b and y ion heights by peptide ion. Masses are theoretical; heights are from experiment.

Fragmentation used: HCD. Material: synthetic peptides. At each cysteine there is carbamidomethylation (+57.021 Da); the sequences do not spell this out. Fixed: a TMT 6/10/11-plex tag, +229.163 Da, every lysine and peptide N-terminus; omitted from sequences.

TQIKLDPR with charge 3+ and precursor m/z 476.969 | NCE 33
175.119	8	y(1)
272.172	85	y(2)
331.218	1	b(1)
465.313	2	b(4)++
521.855	1	b(5)++
579.368	100	b(6)++

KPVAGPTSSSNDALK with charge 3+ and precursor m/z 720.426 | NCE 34
294.218	30	b(1)++
342.744	6	b(2)++
376.276	100	y(1)
392.278	39	b(3)++
427.797	46	b(4)++
456.308	58	b(5)++
489.360	51	y(2)
504.834	7	b(6)++
555.358	48	b(7)++
560.397	75	y(3)
587.428	68	b(1)
598.874	39	b(8)++
624.835	8	y(10)++
642.390	29	b(9)++
653.346	3	y(11)++
675.424	28	y(4)
684.481	2	b(2)
685.906	14	b(10)++
688.865	2	y(12)++
742.927	14	b(11)++
783.549	12	b(3)
786.925	6	y(14)++
789.467	33	y(5)
800.441	53	b(12)++
835.959	13	b(13)++
854.586	15	b(4)
876.499	22	y(6)
892.501	6	b(14)++
911.608	15	b(5)
963.531	17	y(7)
1050.563	12	y(8)
1109.708	3	b(7)
1151.611	5	y(9)
1196.740	2	b(8)
1248.663	4	y(10)
1283.772	1	b(9)
1305.685	4	y(11)
1376.722	3	y(12)
1572.843	2	y(14)

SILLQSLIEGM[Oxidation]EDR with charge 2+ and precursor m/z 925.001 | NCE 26
175.119	100	y(1)
290.146	34	y(2)
317.202	45	b(1)
419.188	4	y(3)
430.286	71	b(2)
543.370	86	b(3)
623.245	87	y(5)
656.454	81	b(4)
752.288	28	y(6)
784.513	67	b(5)
865.372	23	y(7)
871.545	31	b(6)
978.456	16	y(8)
984.629	30	b(7)
1065.488	36	y(9)
1097.713	44	b(8)
1193.547	41	y(10)
1226.756	76	b(9)
1283.777	7	b(10)
1306.631	28	y(11)
1419.715	36	y(12)
1532.799	12	y(13)
1559.855	16	b(12)
1674.882	33	b(13)

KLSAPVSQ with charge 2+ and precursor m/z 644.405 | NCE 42
147.076	13	y(1)
234.108	10	y(2)
429.794	100	b(4)++
430.230	7	y(4)
478.321	40	b(5)++
527.855	30	b(6)++
571.371	12	b(7)++
587.428	25	b(1)
700.512	11	b(2)
787.544	21	b(3)
858.581	20	b(4)
955.634	2	b(5)

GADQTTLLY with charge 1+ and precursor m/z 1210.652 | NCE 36
287.192	10	b(1)
358.229	12	b(2)
473.256	100	b(3)
601.314	36	b(4)
702.362	33	b(5)
803.410	46	b(6)
916.494	22	b(7)
1029.578	6	b(8)

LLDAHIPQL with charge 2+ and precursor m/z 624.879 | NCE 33
260.160	9	y(2)
343.254	2	b(1)
357.213	100	y(3)
390.234	31	b(5)++
446.776	9	b(6)++
456.338	2	b(2)
470.297	4	y(4)
495.303	2	b(7)++
559.332	5	b(8)++
571.365	15	b(3)
642.402	23	b(4)
779.461	74	b(5)
892.545	43	b(6)

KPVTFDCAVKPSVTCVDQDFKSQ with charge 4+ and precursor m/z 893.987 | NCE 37
147.076	11	y(1)
234.108	13	y(2)
294.218	45	b(1)++
342.744	7	b(2)++
392.278	35	b(3)++
442.802	40	b(4)++
516.336	16	b(5)++
573.850	100	b(6)++
587.428	75	b(1)
591.366	42	y(3)
612.034	78	b(10)+++
644.385	9	b(11)+++
653.865	42	b(7)++
673.395	27	b(12)+++
684.481	1	b(2)
689.384	46	b(8)++
706.418	20	b(13)+++
738.435	62	y(4)
738.918	21	b(9)++
740.101	17	b(14)+++
783.549	8	b(3)
793.444	11	b(15)+++
826.467	4	b(16)+++
853.462	37	y(5)
864.809	12	b(17)+++
884.597	4	b(4)
907.495	2	b(18)+++
917.547	54	b(10)++
945.838	4	b(19)+++
966.073	1	b(11)++
981.520	25	y(6)
1009.589	8	b(12)++
1031.665	2	b(5)
1049.056	6	y(14)++
1059.123	8	b(13)++
1096.547	29	y(7)
1098.590	5	y(15)++
1109.647	5	b(14)++
1113.947	1	b(21)+++
1146.692	11	b(6)
1189.663	4	b(15)++
1195.616	8	y(8)
1214.124	5	y(17)++
1239.197	1	b(16)++
1271.638	2	y(18)++
1296.710	5	b(17)++
1306.723	3	b(7)
1355.646	5	y(9)
1377.760	4	b(8)
1456.694	5	y(10)
1476.828	4	b(9)
1739.847	2	y(13)

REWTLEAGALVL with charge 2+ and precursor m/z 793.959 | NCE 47
132.102	5	y(1)
231.170	14	y(2)
344.254	23	y(3)
386.271	17	b(1)
515.314	8	b(2)
522.787	100	b(6)++
558.306	41	b(7)++
586.817	71	b(8)++
622.335	7	b(9)++
701.393	3	b(3)
802.441	8	b(4)
915.525	6	b(5)
1044.568	18	b(6)
1115.605	4	b(7)
1172.626	22	b(8)
1243.663	6	b(9)

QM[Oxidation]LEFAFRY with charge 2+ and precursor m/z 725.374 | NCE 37
182.081	12	y(1)
338.182	14	y(2)
358.229	100	b(1)
473.245	5	y(7)++
485.251	15	y(3)
505.264	27	b(2)
556.288	17	y(4)
618.348	19	b(3)
634.837	15	b(8)++
703.356	98	y(5)
747.391	58	b(4)
832.399	39	y(6)
894.459	31	b(5)
945.483	54	y(7)
965.496	36	b(6)

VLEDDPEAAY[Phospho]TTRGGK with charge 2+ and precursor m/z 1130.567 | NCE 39
329.239	100	b(1)
376.276	8	y(1)
433.297	7	y(2)
442.323	36	b(2)
490.319	23	y(3)
571.365	21	b(3)
617.313	5	y(9)++
646.420	4	y(4)
686.392	43	b(4)
730.361	19	y(11)++
747.467	4	y(5)
787.874	2	y(12)++
801.419	82	b(5)
848.515	3	y(6)
1027.515	4	b(7)
1098.552	2	b(8)
1162.582	1	y(8)
1169.589	1	b(9)
1233.619	4	y(9)
1459.714	11	y(11)
1574.741	1	y(12)

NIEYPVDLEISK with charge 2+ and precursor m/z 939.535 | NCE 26
344.213	23	b(1)
376.276	17	y(1)
457.297	34	b(2)
463.308	30	y(2)
565.337	3	y(8)++
576.392	22	y(3)
586.340	69	b(3)
646.869	4	y(9)++
705.434	12	y(4)
749.403	100	b(4)
818.518	56	y(5)
846.456	3	b(5)
933.545	13	y(6)
945.524	10	b(6)
1032.614	4	y(7)
1060.551	58	b(7)
1129.667	100	y(8)
1173.635	6	b(8)
1292.730	37	y(9)
1302.678	19	b(9)
1415.762	14	b(10)
1421.773	27	y(10)
1502.794	5	b(11)
1534.857	11	y(11)

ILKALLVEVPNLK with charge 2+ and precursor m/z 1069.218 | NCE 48
343.254	100	b(1)
376.276	85	y(1)
456.338	58	b(2)
489.360	26	y(2)
555.904	35	b(6)++
603.403	19	y(3)
605.439	15	b(7)++
669.960	16	b(8)++
700.456	87	y(4)
799.524	14	y(5)
813.596	94	b(3)
884.633	79	b(4)
997.717	67	b(5)
1110.802	35	b(6)
1209.870	13	b(7)

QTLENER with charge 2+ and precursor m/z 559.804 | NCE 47
175.119	100	y(1)
304.162	15	y(2)
358.229	45	b(1)
418.204	25	y(3)
459.276	63	b(2)
547.247	5	y(4)
572.361	31	b(3)
660.331	9	y(5)
701.403	21	b(4)
761.379	12	y(6)
815.446	8	b(5)